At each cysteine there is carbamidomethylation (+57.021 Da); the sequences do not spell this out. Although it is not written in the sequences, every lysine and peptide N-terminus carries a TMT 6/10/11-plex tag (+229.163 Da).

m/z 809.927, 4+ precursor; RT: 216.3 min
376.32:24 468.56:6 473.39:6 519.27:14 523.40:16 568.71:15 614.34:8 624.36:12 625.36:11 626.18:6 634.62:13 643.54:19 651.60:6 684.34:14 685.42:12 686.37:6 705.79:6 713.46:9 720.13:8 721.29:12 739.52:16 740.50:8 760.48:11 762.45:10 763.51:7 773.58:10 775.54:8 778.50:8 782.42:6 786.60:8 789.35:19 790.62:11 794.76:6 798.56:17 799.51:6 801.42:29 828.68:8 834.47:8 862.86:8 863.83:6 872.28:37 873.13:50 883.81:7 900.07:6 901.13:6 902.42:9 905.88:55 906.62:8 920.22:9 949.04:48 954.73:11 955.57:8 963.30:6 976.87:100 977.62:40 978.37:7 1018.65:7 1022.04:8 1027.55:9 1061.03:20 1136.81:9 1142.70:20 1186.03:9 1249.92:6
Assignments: y1 +K = 376.32, y2 +F = 523.40, y3 +T = 624.36, y4 +D = 739.52, y6 +SQ = 954.73, y9++ +PAY = 643.54, b6 = 902.42, b11++ = 862.86, b12++ +D = 920.22, b13++ +I = 976.87, b15++ +PA = 1061.03, b17++ +YS = 1186.03, b18++ +Q = 1249.92, y4 isotope = 740.50, y6 isotope = 955.57
Candidate: SEDILDYGPFKDIPAYSQDTFK - secure, 99%
PTMs: only the fixed ones; Chemical formula: C141[13C]12H229N28[15N]3O45; Theoretical neutral mass: 3235.6897 Da; Matched intensity: 30%; Bonds covered: 11 of 21; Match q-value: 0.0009; Protein: Dolichyl-diphosphooligosaccharide--protein glycosyltransferase subunit 1 (Rpn1, P07153); Protein positions: 192-213

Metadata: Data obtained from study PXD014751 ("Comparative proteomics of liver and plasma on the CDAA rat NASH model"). Organism(s): Rattus norvegicus. Conditions of this sample: strain: Han Wistar (RjHan:WI); time: 12 weeks on diet; diet: CDAA and CSAA animals mixed in one TMT plex. Digestion was done with trypsin. Instrument and fragmentation method: Orbitrap Fusion Lumos, CID. Fragment m/z values are accurate only to about 0.5.